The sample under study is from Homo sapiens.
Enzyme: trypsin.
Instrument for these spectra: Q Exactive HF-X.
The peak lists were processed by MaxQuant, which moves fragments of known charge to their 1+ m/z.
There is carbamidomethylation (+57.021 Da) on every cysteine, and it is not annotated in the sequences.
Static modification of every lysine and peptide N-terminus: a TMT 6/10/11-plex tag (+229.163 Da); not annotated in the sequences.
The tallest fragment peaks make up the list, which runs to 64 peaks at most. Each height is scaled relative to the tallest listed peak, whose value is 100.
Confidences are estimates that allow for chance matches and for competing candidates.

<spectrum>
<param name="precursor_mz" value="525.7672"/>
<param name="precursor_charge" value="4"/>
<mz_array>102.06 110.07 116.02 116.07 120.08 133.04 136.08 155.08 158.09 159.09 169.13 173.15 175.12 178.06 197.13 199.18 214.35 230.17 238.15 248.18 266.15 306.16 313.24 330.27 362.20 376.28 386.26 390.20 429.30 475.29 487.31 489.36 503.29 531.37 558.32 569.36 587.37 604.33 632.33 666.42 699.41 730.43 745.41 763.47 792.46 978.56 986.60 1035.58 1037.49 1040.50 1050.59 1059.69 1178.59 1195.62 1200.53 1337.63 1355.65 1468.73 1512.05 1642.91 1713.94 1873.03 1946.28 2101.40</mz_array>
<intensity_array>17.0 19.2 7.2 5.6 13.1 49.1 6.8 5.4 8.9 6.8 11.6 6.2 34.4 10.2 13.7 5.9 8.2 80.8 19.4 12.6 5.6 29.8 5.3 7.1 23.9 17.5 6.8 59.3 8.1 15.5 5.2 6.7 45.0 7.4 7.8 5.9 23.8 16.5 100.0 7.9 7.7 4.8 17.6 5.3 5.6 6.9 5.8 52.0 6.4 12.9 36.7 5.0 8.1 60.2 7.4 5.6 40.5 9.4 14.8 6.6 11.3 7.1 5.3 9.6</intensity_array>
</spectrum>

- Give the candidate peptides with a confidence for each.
  CIELCCGSVKEMR
Match confidence: very high, 99%
Close rivals: nothing close

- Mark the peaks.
  E immonium 102.06; C(cam) immonium 133.04; y1-17 158.09; y1 175.12; intact tag 230.17; y2 306.16; a1 362.20; b1 390.20; a2 475.29; int(KE) 487.31; b2 503.29; a3 604.33; b3 632.33; b4 745.41; y4 792.46; y6 978.56; y7 1035.58; y8-17 1178.59; y8 1195.62; y9-18 1337.63; y9 1355.65; y10 1468.73

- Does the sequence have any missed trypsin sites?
  Missed cleavages: 1; C-terminal to K10.

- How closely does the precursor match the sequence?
  Theoretical m/z = 525.7673, thus error = -0.2 ppm.

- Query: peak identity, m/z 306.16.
  You are looking at y2 at m/z 306.16, which corresponds to the last 2 residues (MR), charge 1+.